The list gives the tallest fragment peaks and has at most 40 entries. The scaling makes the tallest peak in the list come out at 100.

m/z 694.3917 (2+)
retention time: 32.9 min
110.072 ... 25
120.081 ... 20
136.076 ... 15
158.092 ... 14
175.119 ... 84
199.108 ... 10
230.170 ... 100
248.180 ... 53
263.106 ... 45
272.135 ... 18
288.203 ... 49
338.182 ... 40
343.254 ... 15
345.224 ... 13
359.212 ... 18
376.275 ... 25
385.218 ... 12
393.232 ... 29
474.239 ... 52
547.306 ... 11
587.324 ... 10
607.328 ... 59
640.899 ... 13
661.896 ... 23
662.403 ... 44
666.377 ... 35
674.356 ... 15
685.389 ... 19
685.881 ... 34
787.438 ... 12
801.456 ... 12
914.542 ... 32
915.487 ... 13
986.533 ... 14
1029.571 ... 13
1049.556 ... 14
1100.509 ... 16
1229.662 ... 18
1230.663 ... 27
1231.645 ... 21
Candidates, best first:
1) [+229.1629]-EDISLQALNR: confident, 99%
PTMs: a TMT 6/10/11-plex tag on the N-terminus
Molecular formula: C56[13C]4H103N16[15N]O20
Calculated mass: 1386.7670 Da
Mass error: +1.3 ppm
Intensity explained: 42%
Source protein: DNA-binding response regulator (DQK91_16745, A0A6P1ZE83)
Organism: Oceanidesulfovibrio marinus
Order not shown by the fragments: Q6-A7, L8-N9
Assignments: {"tag ion": 230.170, "y1": 175.119, "b2": 474.239, "precursor-NH3(2+)": 685.881, "y8": 914.542, "precursor-H2O(2+)": 685.389, "y2-NH3": 272.135, "b1": 359.212, "b4": 674.356, "b7": 986.533, "y1-NH3": 158.092, "y9": 1029.571, "y3-NH3": 385.218, "b5": 787.438, "y7": 801.456, "b3": 587.324}

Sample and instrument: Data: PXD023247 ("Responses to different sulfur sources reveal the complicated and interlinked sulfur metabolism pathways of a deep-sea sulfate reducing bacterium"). Sample: Oceanidesulfovibrio marinus. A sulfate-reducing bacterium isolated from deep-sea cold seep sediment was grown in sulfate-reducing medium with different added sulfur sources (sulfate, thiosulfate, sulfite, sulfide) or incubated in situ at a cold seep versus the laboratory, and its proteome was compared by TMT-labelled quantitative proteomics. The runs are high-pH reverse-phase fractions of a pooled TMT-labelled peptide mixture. Sample details: run type: fraction series; strain: CS1; material: cells. The digesting enzyme was trypsin. Acquisition details: instrument Q Exactive Plus, fragmentation HCD.